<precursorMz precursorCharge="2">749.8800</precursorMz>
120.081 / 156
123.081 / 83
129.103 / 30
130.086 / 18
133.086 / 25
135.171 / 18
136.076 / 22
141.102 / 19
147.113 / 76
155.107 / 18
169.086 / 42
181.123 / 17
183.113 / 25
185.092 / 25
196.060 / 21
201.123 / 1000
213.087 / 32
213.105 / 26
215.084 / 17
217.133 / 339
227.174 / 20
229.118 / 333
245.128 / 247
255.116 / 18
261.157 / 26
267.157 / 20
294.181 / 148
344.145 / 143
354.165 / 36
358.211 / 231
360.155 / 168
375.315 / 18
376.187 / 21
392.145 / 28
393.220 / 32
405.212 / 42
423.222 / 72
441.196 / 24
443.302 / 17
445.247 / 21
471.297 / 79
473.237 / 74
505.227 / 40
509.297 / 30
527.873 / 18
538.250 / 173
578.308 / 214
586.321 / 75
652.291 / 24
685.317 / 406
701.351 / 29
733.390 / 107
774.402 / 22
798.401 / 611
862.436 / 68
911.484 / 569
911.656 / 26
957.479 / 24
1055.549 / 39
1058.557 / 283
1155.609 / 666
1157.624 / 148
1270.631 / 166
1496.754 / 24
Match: N[Deamidated]LDPFLLFDEFK
Reliability: 0.99
Next best: n/a
PTMs: deamidation on N1; Elemental formula: C73H103N13O21; Monoisotopic mass: 1497.7391 Da; Matched intensity: 87%; Source protein: Pirin (PIR, O00625); Precursor neutral mass: 1497.745 Da; Stretches of unproven order: N1-L2
Matched peaks:
* 201.123 = a2
* 1155.609 = y9
* 798.401 = y6
* 911.484 = y7
* 685.317 = y5
* 217.133 = int. PF-28
* 229.118 = b2
* 1058.557 = y8
* 245.128 = int. PF
* 358.211 = int. PFL
* 578.308 = y9^2
* 538.250 = y4
* 360.155 = int. DPF
* 1270.631 = y10
* 120.081 = imm(F)
* 294.181 = y2
* 344.145 = b3
* 733.390 = int. PFLLFD
* 471.297 = int. PFLL
* 147.113 = y1
* 473.237 = int. LDPF
* 423.222 = y3
* 405.212 = y3-18
* 505.227 = int. LFDE
* 213.087 = int. DP
* 129.103 = y1-18
* 701.351 = b6
* 392.145 = int. FDE
* 261.157 = int. FL
* 185.092 = int. DP-28
* 441.196 = b4
* 376.187 = int. LFD
* 227.174 = int. LL
* 130.086 = y1-17

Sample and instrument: The sample comes from Homo sapiens. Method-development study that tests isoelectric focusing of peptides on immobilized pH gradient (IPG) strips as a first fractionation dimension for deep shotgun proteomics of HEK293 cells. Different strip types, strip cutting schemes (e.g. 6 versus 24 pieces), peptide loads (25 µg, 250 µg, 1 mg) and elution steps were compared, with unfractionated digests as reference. The sample: run type: fraction series; strain: HEK293; material: cells; fraction: 05. Proteins were proteolysed with trypsin. Note that fragmentation was by HCD.